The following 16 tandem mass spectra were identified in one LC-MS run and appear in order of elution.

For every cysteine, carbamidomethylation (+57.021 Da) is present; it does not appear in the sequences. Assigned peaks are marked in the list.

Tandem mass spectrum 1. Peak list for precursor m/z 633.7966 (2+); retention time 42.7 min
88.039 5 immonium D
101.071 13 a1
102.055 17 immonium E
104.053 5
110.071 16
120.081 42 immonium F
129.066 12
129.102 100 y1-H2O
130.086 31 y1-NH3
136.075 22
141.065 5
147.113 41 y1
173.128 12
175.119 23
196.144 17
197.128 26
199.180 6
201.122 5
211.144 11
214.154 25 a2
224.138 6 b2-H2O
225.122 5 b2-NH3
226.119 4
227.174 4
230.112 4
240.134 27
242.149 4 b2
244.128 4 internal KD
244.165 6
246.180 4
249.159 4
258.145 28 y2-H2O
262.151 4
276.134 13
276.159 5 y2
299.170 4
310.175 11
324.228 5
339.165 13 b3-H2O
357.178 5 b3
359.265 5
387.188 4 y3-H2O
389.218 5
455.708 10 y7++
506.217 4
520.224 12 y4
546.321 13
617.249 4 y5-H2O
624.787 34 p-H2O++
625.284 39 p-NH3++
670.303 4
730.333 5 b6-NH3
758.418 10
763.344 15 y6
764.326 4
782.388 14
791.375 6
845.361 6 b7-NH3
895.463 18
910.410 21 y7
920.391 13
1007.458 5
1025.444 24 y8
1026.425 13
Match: QLDFKDDEEK, 99%
Calculated monoisotopic mass: 1265.5776 Da | Bond coverage: 6 of 9

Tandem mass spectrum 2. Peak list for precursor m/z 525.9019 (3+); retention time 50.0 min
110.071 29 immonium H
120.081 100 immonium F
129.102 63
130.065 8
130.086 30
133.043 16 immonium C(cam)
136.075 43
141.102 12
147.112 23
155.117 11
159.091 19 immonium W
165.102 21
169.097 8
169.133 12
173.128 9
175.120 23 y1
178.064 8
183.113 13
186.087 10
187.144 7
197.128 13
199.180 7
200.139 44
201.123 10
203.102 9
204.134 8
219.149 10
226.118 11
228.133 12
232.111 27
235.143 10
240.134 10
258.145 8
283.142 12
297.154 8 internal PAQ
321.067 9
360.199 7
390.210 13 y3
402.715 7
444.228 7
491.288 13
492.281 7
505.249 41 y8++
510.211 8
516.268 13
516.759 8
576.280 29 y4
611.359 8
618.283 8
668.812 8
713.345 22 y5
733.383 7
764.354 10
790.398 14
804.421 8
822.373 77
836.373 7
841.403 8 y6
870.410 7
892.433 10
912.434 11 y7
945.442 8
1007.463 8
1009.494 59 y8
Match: FCCVPAQHWSQR, 99%
Calculated monoisotopic mass: 1574.6871 Da | Bond coverage: 7 of 11

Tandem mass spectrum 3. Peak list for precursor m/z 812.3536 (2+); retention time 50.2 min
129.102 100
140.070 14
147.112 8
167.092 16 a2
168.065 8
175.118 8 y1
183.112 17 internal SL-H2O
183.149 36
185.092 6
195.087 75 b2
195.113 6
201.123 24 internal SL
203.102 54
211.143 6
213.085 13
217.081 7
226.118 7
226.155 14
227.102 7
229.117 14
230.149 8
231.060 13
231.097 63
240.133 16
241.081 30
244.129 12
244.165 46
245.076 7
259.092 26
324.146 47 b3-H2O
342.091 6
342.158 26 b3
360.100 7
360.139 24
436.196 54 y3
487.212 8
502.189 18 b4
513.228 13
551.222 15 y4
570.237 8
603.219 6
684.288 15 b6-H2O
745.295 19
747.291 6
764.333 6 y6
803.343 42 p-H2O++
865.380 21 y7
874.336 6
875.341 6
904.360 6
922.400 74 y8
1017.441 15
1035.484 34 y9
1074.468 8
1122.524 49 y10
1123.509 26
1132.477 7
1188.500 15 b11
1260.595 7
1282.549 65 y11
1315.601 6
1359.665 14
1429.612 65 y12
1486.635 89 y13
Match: HGFCSLGTNVDCTR, 99%
Calculated monoisotopic mass: 1622.6930 Da | Bond coverage: 11 of 13

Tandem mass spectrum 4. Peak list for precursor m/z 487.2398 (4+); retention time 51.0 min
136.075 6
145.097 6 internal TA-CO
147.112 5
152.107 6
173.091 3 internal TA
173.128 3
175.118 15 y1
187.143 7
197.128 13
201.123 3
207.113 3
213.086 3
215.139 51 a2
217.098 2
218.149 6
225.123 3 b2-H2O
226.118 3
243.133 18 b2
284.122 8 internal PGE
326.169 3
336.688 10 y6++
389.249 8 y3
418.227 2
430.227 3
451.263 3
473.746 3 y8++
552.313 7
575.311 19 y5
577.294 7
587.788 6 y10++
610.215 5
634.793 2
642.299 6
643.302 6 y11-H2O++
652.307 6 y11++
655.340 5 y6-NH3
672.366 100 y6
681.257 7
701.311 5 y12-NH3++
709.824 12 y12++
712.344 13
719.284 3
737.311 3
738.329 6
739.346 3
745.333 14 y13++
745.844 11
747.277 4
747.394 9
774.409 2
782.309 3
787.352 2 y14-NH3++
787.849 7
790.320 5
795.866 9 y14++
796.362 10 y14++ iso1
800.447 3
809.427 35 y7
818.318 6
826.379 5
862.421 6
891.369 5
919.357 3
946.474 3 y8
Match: LELTADENNHHPGELTR, 99%
Calculated monoisotopic mass: 1944.9290 Da | Bond coverage: 12 of 16

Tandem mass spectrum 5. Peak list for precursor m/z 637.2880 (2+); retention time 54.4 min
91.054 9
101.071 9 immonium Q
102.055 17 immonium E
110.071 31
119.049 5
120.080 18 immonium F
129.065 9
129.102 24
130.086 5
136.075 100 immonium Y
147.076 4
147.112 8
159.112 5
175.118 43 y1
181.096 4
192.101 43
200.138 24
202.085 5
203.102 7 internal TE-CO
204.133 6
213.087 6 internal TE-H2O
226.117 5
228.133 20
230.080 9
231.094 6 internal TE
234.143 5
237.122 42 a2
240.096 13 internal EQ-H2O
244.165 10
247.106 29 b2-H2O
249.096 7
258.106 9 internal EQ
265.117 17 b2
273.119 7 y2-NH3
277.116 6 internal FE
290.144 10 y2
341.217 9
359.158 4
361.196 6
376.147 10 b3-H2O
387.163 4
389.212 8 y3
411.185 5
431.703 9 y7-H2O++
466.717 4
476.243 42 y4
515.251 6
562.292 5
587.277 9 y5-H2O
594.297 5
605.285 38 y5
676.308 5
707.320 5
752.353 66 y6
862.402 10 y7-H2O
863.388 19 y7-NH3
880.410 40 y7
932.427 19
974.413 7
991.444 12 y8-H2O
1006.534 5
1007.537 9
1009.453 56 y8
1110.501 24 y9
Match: YTEQFESVDR, 99%
Calculated monoisotopic mass: 1272.5622 Da | Bond coverage: 9 of 9

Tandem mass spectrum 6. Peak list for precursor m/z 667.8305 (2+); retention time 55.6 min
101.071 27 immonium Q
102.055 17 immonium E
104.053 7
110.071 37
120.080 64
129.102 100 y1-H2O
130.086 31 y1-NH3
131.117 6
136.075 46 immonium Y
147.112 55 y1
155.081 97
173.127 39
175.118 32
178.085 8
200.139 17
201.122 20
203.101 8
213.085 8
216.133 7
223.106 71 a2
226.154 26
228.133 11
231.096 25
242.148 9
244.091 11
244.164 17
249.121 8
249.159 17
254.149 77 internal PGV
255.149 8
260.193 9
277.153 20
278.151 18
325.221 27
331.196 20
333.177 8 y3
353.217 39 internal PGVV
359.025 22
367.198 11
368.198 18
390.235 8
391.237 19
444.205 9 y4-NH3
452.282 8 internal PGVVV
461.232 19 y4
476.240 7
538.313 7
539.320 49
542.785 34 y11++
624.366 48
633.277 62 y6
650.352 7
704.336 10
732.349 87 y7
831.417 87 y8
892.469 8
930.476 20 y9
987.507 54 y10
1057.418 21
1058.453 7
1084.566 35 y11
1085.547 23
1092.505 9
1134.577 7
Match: SYPGVVVGDQGEK, 99%
Calculated monoisotopic mass: 1333.6514 Da | Bond coverage: 9 of 12

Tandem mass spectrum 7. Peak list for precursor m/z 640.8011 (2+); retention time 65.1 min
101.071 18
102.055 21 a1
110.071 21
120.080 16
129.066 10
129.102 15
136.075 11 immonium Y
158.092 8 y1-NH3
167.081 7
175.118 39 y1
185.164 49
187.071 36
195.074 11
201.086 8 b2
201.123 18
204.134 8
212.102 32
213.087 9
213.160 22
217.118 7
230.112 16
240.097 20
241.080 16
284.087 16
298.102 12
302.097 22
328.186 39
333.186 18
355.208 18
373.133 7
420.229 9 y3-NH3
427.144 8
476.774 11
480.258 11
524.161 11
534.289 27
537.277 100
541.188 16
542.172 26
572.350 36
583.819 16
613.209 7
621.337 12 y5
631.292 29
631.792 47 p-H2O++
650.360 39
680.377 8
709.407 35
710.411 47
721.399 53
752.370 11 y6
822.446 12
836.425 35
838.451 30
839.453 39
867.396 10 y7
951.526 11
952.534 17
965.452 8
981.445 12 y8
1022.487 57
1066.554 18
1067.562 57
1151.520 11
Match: EAVNDMSPYVR, 90%
Calculated monoisotopic mass: 1279.5867 Da | Bond coverage: 6 of 10
Probably mixed in: QEGEDAIGFASR, charge 2, m/z 640.30; its peaks: y3 333.186, y4 480.258, y5 537.277, y6 650.360, y7 721.399, y8 836.425, y10 1022.487

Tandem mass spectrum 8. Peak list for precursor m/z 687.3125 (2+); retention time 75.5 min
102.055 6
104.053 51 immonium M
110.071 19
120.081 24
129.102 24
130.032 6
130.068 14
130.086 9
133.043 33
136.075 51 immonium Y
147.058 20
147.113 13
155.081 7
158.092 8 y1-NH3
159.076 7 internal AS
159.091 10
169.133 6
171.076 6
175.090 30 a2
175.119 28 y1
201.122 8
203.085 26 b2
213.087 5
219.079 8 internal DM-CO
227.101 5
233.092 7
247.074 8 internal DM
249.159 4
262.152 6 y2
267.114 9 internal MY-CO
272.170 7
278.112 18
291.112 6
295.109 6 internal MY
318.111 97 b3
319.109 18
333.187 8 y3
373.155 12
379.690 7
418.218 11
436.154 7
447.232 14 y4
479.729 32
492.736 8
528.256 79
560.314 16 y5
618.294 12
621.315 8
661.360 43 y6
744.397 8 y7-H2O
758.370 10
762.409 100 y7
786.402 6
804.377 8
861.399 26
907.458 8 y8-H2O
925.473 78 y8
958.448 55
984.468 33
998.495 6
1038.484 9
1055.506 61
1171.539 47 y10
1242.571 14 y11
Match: MADMYTTLNASR, 99%
Calculated monoisotopic mass: 1372.6115 Da | Bond coverage: 11 of 11

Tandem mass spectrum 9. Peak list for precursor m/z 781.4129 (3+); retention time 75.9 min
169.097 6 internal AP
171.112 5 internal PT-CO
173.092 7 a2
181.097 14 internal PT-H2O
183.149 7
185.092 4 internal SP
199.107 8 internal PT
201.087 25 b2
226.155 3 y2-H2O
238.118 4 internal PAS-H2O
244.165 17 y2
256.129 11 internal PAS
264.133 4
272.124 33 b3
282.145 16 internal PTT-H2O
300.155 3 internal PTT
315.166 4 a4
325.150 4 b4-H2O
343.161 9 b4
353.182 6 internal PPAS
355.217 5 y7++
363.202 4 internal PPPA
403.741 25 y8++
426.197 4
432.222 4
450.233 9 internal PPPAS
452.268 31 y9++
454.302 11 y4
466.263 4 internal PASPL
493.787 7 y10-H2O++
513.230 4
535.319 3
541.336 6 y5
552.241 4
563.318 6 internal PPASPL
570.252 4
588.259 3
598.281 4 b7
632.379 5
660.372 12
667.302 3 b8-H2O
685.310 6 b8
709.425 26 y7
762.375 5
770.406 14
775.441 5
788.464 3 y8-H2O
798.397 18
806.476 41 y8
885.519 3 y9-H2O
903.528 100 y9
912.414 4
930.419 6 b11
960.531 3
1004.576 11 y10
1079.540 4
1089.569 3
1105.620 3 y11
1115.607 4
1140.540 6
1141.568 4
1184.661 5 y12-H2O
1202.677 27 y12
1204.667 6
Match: AEAAPASSTSGPIPTTPPPASPLPK, 99%
Calculated monoisotopic mass: 2341.2165 Da | Bond coverage: 15 of 24

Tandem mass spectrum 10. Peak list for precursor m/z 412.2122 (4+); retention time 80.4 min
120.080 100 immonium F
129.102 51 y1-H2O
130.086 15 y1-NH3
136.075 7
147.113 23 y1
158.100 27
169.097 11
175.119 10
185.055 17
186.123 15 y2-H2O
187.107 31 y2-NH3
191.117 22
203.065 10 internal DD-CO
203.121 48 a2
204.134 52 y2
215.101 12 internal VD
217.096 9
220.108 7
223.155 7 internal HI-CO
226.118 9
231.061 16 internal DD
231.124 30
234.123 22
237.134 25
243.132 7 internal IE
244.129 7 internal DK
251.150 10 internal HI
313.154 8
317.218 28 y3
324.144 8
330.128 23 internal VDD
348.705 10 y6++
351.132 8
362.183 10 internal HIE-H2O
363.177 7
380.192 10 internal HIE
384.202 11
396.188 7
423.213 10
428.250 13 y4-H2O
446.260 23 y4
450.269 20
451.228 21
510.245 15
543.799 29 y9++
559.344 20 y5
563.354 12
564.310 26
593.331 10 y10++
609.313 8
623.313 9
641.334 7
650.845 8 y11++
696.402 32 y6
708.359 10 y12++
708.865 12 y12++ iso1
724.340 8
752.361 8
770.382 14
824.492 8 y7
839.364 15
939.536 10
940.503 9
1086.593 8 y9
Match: MVDDVFDKHIEIGK, 99%
Calculated monoisotopic mass: 1644.8181 Da | Bond coverage: 11 of 13

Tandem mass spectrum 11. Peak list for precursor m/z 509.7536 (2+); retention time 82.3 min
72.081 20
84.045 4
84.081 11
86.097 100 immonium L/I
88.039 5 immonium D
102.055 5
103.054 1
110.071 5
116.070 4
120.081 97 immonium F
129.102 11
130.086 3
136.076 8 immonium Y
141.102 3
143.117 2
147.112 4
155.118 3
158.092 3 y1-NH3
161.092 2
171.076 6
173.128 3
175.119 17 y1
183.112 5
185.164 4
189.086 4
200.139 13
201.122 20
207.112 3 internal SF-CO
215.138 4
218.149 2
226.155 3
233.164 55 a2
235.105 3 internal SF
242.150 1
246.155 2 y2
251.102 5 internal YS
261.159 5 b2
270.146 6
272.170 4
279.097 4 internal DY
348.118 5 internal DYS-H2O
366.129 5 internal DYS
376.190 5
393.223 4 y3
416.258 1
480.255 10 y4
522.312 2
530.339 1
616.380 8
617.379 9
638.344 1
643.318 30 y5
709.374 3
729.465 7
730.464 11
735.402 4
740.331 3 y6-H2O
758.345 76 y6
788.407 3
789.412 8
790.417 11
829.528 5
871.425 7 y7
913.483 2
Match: FIDYSFAR, 99%
Calculated monoisotopic mass: 1017.4920 Da | Bond coverage: 7 of 7

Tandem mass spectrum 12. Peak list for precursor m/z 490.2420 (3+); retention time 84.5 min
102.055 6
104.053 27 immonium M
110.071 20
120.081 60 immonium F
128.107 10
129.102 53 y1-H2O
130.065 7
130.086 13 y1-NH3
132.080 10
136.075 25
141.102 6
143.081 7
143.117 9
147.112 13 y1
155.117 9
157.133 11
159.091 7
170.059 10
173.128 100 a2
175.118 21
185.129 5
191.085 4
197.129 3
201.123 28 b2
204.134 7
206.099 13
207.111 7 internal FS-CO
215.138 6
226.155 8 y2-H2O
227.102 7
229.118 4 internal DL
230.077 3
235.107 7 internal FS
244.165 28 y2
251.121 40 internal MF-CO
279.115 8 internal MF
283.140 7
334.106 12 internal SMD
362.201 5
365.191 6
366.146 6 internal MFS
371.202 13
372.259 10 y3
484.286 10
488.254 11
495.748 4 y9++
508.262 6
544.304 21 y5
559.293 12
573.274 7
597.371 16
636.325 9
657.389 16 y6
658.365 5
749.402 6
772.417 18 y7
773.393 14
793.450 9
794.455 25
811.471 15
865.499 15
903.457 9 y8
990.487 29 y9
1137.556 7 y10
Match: TVMFSMDLGDKPK, 99%
Calculated monoisotopic mass: 1467.7102 Da | Bond coverage: 10 of 12

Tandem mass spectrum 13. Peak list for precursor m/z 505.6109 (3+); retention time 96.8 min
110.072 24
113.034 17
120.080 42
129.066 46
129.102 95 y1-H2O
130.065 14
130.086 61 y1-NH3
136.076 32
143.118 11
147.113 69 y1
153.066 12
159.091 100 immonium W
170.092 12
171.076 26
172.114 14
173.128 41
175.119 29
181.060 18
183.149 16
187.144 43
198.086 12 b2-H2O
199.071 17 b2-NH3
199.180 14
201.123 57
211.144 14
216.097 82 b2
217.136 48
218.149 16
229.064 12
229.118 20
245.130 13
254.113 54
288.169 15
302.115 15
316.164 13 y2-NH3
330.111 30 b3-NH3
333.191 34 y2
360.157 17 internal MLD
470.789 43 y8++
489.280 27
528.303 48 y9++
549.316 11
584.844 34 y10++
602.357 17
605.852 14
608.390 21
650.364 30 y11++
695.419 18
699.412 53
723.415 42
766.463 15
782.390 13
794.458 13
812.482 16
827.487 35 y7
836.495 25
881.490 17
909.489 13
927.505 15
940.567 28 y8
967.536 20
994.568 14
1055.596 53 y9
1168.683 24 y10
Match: TNMLDLGRPIAWK, 99%
Calculated monoisotopic mass: 1513.8075 Da | Bond coverage: 7 of 12

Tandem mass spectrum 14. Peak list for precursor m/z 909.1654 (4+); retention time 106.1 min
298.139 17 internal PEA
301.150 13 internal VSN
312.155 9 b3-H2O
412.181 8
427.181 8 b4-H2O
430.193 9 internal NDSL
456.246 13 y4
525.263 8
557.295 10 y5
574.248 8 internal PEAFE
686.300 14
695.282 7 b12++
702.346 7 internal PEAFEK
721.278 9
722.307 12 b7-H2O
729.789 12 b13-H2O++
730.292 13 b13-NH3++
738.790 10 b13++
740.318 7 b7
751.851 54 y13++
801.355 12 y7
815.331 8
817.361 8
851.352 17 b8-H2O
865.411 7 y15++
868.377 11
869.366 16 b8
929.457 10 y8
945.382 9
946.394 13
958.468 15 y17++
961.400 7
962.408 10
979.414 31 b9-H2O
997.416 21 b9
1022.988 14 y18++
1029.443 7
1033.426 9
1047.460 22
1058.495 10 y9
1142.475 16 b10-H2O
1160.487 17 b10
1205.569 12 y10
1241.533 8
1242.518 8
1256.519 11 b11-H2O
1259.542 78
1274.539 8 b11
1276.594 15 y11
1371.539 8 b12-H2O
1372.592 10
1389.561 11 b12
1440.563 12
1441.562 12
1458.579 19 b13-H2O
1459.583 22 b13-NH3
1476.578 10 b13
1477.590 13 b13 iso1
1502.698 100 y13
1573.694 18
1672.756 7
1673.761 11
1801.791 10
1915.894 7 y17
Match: ESLDGTHEQYNDSLEVSNIPEAFEKDETPDPK, 99%
Calculated monoisotopic mass: 3632.6278 Da | Bond coverage: 18 of 31

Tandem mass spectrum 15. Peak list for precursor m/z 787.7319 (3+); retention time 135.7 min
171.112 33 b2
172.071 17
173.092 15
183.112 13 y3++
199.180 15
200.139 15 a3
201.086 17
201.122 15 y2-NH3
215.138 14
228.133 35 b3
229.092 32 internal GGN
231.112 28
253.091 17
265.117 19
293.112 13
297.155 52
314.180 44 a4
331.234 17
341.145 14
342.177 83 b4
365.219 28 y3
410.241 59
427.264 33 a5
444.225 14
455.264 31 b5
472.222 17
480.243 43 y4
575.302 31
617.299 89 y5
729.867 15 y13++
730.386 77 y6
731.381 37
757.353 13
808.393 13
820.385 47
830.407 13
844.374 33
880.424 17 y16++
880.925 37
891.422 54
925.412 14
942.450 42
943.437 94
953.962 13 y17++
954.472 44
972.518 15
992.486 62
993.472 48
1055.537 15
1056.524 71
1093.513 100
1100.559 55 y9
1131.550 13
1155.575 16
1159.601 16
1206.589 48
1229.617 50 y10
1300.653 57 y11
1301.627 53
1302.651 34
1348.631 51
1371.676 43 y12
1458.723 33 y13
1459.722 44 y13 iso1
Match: LGGNIFTAESAAEEQIIHDFAK, 99%
Calculated monoisotopic mass: 2360.1648 Da | Bond coverage: 14 of 21

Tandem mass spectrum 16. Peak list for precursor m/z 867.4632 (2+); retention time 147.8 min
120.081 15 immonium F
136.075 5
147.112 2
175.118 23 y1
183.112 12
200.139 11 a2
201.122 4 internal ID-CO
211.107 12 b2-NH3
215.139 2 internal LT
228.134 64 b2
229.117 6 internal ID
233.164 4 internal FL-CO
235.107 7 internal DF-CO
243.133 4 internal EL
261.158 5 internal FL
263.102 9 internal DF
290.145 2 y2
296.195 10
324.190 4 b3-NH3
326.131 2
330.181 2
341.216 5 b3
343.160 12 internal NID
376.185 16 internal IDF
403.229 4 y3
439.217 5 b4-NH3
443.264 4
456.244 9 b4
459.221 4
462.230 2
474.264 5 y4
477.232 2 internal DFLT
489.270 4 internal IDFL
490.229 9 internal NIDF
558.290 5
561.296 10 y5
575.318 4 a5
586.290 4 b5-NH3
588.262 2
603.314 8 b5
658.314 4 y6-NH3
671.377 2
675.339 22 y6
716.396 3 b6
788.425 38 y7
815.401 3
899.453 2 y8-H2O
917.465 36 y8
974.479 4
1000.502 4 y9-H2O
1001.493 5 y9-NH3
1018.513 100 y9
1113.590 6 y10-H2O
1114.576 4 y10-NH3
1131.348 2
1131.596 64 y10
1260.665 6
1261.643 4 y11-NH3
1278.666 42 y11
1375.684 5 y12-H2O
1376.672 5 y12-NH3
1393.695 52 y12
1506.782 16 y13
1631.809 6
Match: LNIDFLTELNSALDR, 90%
Calculated monoisotopic mass: 1732.8996 Da | Bond coverage: 13 of 14

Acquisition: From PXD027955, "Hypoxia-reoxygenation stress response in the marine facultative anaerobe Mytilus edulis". The sample was sourced from Mytilus edulis. Sample conditions: material: digestive gland mitochondria; extract: phosphoprotein enrichment; treatment: hypoxia-reoxygenation (10 min anoxia, 15 min reoxygenation). Digest: trypsin. The mass spectrometer used for acquisition was Q Exactive.